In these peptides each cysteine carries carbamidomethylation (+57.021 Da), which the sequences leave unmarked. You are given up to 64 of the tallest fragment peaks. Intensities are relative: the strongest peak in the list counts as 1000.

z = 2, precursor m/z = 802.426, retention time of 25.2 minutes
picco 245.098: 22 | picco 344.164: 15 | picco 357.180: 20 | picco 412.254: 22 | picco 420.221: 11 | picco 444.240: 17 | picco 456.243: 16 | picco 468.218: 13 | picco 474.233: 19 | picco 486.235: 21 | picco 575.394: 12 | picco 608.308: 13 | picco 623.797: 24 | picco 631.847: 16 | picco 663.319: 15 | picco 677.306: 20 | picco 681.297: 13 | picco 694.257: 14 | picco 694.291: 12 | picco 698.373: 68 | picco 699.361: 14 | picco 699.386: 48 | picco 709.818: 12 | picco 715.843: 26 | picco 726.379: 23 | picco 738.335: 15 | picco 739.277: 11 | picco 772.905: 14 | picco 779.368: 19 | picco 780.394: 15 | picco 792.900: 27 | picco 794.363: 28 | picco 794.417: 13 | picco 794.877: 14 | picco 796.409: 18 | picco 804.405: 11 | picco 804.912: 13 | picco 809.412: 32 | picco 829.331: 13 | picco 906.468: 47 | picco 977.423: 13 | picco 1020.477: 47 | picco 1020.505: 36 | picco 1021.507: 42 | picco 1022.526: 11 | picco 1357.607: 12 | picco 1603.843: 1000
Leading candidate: AGDVLKNPAYAETVR
How sure: fairly confident, 90%
Other candidates: none in contention
Elemental formula: C70H114N20O23; Calculated monoisotopic mass: 1602.8366 Da; Matched intensity: 63%; Cleavages seen: 4 of 14; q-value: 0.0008; Precursor neutral mass: 1602.837 Da; Order taken from the database: A1-L5, A9-R15
Annotated peaks: 809.412 -> y7+, 906.468 -> y8+ +P, 1020.505 -> y9+ +N, 456.243 -> b5+, 698.373 -> b7+ +KN, 1603.843 -> precursor+, 1021.507 -> y9+ 13C

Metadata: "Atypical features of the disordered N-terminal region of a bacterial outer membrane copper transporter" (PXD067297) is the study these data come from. The material is from Caulobacter vibrioides NA1000. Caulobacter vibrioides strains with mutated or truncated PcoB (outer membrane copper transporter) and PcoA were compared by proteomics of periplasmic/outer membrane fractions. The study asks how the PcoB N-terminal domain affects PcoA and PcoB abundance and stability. Experimental condition: strain: NA1000; medium: PYE. The peptides result from digestion with trypsin. Which instrument? timsTOF Pro.